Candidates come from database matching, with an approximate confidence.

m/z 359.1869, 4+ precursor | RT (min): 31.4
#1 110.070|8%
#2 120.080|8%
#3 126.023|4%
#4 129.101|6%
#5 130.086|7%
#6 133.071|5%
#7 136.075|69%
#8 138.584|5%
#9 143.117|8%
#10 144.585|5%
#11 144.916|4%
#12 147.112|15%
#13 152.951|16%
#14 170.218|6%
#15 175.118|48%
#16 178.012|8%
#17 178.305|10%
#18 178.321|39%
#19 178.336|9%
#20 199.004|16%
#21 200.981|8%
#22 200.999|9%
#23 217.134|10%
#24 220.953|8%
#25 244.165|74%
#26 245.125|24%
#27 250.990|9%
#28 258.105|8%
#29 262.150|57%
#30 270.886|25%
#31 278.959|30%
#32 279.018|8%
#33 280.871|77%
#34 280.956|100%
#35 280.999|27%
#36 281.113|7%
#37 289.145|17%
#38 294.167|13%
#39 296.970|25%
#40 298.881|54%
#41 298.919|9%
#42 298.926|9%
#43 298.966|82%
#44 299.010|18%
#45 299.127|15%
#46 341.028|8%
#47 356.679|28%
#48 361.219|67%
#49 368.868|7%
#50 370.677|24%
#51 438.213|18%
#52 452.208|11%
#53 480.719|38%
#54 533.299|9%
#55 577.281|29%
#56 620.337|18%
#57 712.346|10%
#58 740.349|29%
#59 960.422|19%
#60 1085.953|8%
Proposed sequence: HRPGEYYGIVSR (secure, 99%)
Mods: none
Calculated mass: 1432.7211 Da
Matched intensity: 35%
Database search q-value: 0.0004
Precursor neutral mass: 1432.718 Da
Matched peaks: 110.070 Imm-H; 136.075 Imm-Y; 138.584 b2-H2O²⁺; 175.118 y1; 245.125 y2-NH3; 262.150 y2; 289.145 b5²⁺; 294.167 b2; 361.219 y3; 370.677 b6²⁺; 452.208 b7²⁺; 480.719 b8²⁺; 577.281 b5; 712.346 a6; 740.349 b6; 960.422 b8

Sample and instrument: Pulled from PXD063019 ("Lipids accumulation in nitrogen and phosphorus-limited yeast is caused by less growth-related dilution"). The study covers Yarrowia lipolytica and Rhodotorula toruloides. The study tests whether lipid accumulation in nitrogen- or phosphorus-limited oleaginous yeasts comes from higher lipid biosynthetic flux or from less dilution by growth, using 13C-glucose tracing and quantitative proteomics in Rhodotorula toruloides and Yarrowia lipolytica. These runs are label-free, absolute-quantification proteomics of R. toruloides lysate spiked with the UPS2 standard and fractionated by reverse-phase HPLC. The sample: strain: IFO0880; material: cells; method: label-free data-dependent acquisition, Orbitrap Fusion Lumos. Enzyme used for proteolysis: trypsin. The technique used to fragment the peptides was HCD.